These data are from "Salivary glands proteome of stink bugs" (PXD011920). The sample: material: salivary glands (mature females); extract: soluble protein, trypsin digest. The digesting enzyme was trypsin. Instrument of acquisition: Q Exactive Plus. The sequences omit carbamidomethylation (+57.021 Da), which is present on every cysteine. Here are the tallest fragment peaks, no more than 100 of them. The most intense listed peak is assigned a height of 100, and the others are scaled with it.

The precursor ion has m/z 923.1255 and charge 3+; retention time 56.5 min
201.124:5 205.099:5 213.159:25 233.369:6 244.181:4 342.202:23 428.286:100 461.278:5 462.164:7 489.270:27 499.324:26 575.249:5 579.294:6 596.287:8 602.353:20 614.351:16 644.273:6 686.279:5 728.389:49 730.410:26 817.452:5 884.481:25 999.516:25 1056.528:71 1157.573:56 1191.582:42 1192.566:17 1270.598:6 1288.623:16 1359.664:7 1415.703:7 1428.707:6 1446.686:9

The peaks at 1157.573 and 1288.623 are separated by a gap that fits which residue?
Gap of 131.050 observed, consistent with residue mass 131.040 for methionine (M).

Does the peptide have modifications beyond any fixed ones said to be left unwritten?
None to report.

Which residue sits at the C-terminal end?
Residue: lysine (K).

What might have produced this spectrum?
IVEFLQGYDEITAMTGDGVNDAPALK - 98%

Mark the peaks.
428.29 y4, 499.32 y5, 614.35 y6, 728.39 y7, 884.48 y9, 999.52 y10, 1056.53 y11, 1157.57 y12, 579.29 y12 2+, 1288.62 y13, 1359.66 y14, 213.16 b2, 342.20 b3, 489.27 b4, 602.35 b5, 730.41 b6, 1270.60 y13-H2O, 461.28 a4

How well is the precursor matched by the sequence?
Compared with the calculated m/z (923.1213), the error amounts to +4.5 ppm.